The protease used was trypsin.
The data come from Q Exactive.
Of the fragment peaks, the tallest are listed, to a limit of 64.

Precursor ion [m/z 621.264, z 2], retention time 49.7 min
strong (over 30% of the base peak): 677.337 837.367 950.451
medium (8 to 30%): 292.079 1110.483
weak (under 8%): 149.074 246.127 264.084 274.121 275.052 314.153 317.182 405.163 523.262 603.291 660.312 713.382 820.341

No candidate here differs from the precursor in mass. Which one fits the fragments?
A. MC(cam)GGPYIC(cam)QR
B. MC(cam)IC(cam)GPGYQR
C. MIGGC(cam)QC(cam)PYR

B = MC(cam)IC(cam)GPGYQR. Per candidate, the matched b and y ions number 3 for A, 7 for B and 1 for C.

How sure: 99%
Fragment annotation:
| m/z | ion |
|---|---|
| 523.26 | y4 |
| 677.34 | y6 |
| 837.37 | y7 |
| 950.45 | y8 |
| 1110.48 | y9 |
| 292.08 | b2 |
| 405.16 | b3 |
| 603.29 | y5-NH3 |
| 660.31 | y6-NH3 |
| 820.34 | y7-NH3 |
| 264.08 | a2 |
| 246.13 | internal C(cam)I-CO |
| 274.12 | internal C(cam)I |